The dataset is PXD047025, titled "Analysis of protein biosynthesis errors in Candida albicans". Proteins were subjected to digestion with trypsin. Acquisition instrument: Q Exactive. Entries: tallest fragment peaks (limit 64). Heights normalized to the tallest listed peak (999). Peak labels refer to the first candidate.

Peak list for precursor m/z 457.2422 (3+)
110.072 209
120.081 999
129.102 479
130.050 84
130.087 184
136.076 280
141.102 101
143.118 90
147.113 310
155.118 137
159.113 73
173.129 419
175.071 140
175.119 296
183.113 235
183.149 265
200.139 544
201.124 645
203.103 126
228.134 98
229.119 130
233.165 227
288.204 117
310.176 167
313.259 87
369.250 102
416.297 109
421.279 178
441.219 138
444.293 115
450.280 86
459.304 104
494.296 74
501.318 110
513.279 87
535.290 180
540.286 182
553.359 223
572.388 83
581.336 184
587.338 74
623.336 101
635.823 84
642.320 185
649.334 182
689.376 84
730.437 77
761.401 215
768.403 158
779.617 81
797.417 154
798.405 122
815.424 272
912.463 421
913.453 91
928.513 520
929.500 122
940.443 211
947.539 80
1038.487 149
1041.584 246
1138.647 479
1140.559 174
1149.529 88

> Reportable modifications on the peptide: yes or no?
No, there is none to report.

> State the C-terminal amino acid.
Lysine, i.e. K.

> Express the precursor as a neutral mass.
1368.705 Da, i.e. (m/z − 1.00728) × 3.

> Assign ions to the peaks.
ion	m/z
y1 +K	147.113
y2 +Y	310.176
y4 +AL	494.296
y5 +S	581.336
y11²⁺	635.823
b6	642.320
y1-H2O	129.102
y1-NH3	130.087
a2	143.118
imm F	120.081
imm Y	136.076

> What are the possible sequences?
VAREEGFSALYK (prob. 99%)
Apparently also in the isolation window: NLPLLNNHFRK (3+, m/z 455.93): b2 228.134, y3 450.280, y4 587.338, y6 815.424, y7 928.513, y9 1138.647